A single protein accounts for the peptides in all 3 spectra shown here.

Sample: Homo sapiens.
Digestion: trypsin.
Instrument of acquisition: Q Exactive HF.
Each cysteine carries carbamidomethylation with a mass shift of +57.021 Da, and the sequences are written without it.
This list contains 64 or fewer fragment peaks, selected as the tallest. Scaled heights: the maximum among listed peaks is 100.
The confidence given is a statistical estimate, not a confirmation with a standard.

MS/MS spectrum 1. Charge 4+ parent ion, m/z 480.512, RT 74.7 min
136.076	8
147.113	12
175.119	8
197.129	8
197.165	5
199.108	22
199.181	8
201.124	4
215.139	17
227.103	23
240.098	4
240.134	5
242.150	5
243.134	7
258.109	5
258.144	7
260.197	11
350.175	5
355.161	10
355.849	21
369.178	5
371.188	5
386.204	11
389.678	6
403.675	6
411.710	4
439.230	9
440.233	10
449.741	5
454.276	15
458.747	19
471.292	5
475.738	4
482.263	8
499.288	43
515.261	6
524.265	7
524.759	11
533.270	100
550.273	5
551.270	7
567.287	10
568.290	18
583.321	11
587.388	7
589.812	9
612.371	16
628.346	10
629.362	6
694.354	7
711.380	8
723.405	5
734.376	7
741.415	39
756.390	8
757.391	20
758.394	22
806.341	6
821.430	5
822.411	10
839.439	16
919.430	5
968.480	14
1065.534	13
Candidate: KEQLLELPEQQEGHLK
Estimated confidence: very strong, 99%
Ion assignments: y1 at 147.11, internal-PE-28 at 199.11, internal-LE-28 at 215.14, internal-PE at 227.10, internal-EQ-18 at 240.10, b2-18 at 240.13, internal-QL at 242.15, internal-LE at 243.13, internal-EQ at 258.11, b2 at 258.14, y2 at 260.20, internal-PEQ at 355.16, y9^3+ at 355.85, b3-17 at 369.18, b3 at 386.20, y7-17^2+ at 411.71, y4 at 454.28, a4 at 471.29, y8-18^2+ at 475.74, b4-17 at 482.26, b4 at 499.29, y9-18^2+ at 524.27, y9-17^2+ at 524.76, y9^2+ at 533.27, y5 at 583.32, y10^2+ at 589.81, b5 at 612.37, y6-17 at 694.35, y6 at 711.38, b6-18 at 723.41, b6 at 741.42, y7-18 at 821.43, y7-17 at 822.41, y7 at 839.44, y8 at 968.48, y9 at 1065.53

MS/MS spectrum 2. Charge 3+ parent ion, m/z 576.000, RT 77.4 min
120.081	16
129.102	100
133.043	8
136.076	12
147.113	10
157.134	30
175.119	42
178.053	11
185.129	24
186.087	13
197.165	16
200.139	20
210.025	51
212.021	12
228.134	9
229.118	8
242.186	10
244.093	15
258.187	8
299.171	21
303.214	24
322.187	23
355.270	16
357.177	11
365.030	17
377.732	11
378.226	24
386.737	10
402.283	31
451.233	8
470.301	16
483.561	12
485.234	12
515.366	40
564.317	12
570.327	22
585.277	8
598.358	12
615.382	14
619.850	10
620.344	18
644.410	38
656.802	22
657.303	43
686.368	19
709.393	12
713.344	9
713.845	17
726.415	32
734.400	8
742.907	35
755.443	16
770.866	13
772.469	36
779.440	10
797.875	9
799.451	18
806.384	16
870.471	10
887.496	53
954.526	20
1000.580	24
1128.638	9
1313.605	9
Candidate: KLLDQQLDQELVKR
Estimated confidence: very strong, 99%
Ion assignments: y1 at 175.12, internal-LD at 229.12, b2 at 242.19, internal-DQ at 244.09, y4^2+ at 258.19, y2 at 303.21, b3 at 355.27, internal-LDQ at 357.18, y6-18^2+ at 377.73, y6-17^2+ at 378.23, y6^2+ at 386.74, y3 at 402.28, b4 at 470.30, internal-LDQQ at 485.23, y4 at 515.37, precursor-17^3+ at 570.33, b5 at 598.36, y10-18^2+ at 619.85, y10-17^2+ at 620.34, y5 at 644.41, y11^2+ at 686.37, b6-17 at 709.39, b6 at 726.42, y12-17^2+ at 734.40, y12^2+ at 742.91, y6-17 at 755.44, y6 at 772.47, y13^2+ at 799.45, y7-17 at 870.47, y7 at 887.50, b8 at 954.53, y8 at 1000.58, y9 at 1128.64
Likely co-fragmented peptide: IANLGSCNDSKLEFR/3 at m/z 575.29, with b2 at 185.13, b3 at 299.17, y2 at 322.19, y3 at 451.23, y4 at 564.32, y6 at 779.44

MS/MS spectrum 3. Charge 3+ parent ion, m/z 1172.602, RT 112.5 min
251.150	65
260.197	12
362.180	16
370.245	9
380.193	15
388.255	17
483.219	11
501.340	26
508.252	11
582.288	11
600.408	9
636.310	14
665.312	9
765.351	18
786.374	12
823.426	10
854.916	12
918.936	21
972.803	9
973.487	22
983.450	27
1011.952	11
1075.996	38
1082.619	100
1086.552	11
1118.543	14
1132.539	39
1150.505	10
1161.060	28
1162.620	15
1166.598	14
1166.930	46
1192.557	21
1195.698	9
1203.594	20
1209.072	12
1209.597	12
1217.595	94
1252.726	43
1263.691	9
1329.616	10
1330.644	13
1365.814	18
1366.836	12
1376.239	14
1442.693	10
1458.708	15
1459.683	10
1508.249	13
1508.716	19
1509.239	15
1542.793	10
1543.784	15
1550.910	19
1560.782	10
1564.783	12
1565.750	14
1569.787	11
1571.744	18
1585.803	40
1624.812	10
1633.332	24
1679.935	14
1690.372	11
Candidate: HLEQQEGQLEHLEHQEGQLGLPEQQVLQLK
Estimated confidence: very strong, 99%
Ion assignments: b2 at 251.15, y2 at 260.20, b3-18 at 362.18, y3-18 at 370.25, b3 at 380.19, y3 at 388.26, internal-PEQQ at 483.22, y4 at 501.34, b4 at 508.25, internal-PEQQV at 582.29, y5 at 600.41, b5 at 636.31, b11^2+ at 665.31, b6 at 765.35, b13^2+ at 786.37, b14^2+ at 854.92, b15^2+ at 918.94, b16^2+ at 983.45, b17^2+ at 1011.95, b18^2+ at 1076.00, y9 at 1082.62, b19^2+ at 1132.54, b20^2+ at 1161.06, y20^2+ at 1162.62, precursor-18^3+ at 1166.60, precursor-17^3+ at 1166.93, b10 at 1192.56, y10 at 1195.70, b21-17^2+ at 1209.07, b21^2+ at 1217.60, y11 at 1252.73, b11 at 1329.62, b23^2+ at 1330.64, y12 at 1365.81, y24^2+ at 1376.24, b12 at 1442.69, b25^2+ at 1458.71, b26^2+ at 1508.25, y14 at 1550.91, b27^2+ at 1564.78, b13 at 1571.74, y28-17^2+ at 1624.81, y28^2+ at 1633.33, y15 at 1679.94

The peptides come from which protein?
Involucrin (IVL, P07476).

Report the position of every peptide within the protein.
KLLDQQLDQELVKR (128-141), KEQLLELPEQQEGHLK (149-164), HLEQQEGQLEHLEHQEGQLGLPEQQVLQLK (345-374).

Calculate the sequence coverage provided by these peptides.
60 of 585 residues (10%).